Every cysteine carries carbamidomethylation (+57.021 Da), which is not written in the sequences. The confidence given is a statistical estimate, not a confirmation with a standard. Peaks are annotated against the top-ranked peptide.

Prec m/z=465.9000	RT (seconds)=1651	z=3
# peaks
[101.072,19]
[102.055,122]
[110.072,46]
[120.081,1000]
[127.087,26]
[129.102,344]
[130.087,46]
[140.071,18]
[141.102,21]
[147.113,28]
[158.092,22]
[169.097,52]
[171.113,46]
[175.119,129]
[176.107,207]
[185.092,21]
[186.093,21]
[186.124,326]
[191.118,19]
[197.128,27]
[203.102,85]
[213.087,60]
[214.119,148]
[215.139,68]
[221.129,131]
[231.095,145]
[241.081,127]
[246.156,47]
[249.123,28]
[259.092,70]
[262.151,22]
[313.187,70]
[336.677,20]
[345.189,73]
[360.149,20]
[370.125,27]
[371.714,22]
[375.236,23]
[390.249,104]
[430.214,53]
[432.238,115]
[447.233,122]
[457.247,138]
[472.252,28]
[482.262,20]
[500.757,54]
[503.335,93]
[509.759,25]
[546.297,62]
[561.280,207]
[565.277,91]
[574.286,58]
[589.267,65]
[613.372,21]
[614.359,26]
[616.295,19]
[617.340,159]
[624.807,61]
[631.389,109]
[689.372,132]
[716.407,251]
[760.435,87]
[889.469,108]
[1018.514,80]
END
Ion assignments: 147.113 y1 +K; 390.249 y3 +SR; 503.335 y4 +L; 631.389 y5 +Q; 760.435 y6 +E; 889.469 y7 +E; 1018.514 y8 +E; 509.759 y8++; 574.286 y9++ +E; 624.807 y10++ +T; 249.123 b2 +FT; 129.102 y1-H2O; 130.087 y1-NH3; 613.372 y5-H2O; 614.359 y5-NH3; 371.714 y6-H2O++; 500.757 y8-H2O++; 565.277 y9-H2O++; 360.149 b3-H2O; 616.295 b10-H2O++; 221.129 a2; 101.072 immonium Q; 102.055 immonium E; 120.081 immonium F
Assignment: FTEEEEQLSRK
Confidence: good
PTMs: none | Formula: C59H94N16O23 | Mass error: +7.4 ppm | Protein match: Cocaine esterase (CES2, O00748) | Position in protein: 476-486 | Measured neutral mass: 1394.678 Da

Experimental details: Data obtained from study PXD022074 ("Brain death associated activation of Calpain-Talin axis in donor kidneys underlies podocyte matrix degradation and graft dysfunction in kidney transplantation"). Organism: Homo sapiens. The study asks whether proteolytic degradation of podocyte cytoskeletal proteins in kidneys donated after brain death relates to post-transplant graft dysfunction. Pooled donor kidney biopsies from suboptimal and good outcome groups were separated by SDS-PAGE, and gel lanes were cut into slices for protein topography and migration analysis (PROTOMAP). Each pool was run in two aliquot lanes. The sample: run type: fraction series; material: kidney cortex biopsy, pooled; fraction: gel slice 12. The sample was digested using trypsin. The mass spectrometer used for acquisition was Q Exactive HF.